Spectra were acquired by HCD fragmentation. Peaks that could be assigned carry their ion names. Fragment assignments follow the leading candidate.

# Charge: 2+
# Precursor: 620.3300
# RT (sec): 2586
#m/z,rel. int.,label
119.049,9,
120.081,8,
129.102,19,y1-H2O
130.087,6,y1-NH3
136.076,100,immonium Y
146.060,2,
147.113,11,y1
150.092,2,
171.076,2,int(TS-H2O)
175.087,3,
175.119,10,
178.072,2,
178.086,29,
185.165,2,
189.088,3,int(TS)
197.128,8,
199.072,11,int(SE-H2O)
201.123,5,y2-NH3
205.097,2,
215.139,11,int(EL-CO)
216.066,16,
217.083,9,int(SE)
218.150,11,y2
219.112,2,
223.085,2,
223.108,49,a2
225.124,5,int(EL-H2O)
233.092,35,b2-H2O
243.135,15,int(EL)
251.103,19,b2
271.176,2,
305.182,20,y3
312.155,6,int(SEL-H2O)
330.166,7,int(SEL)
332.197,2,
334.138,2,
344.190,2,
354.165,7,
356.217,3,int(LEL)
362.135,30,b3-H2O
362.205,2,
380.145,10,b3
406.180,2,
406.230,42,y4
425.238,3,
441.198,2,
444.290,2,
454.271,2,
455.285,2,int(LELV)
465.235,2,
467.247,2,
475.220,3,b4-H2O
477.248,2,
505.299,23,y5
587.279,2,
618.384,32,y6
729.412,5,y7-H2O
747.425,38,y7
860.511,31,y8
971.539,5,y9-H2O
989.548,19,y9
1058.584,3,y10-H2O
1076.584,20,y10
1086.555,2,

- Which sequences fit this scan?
  YSELELVTSAK (secure)

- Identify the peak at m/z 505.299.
  Identity of m/z 505.299: y5 - the last 5 residues (VTSAK), charge 1+.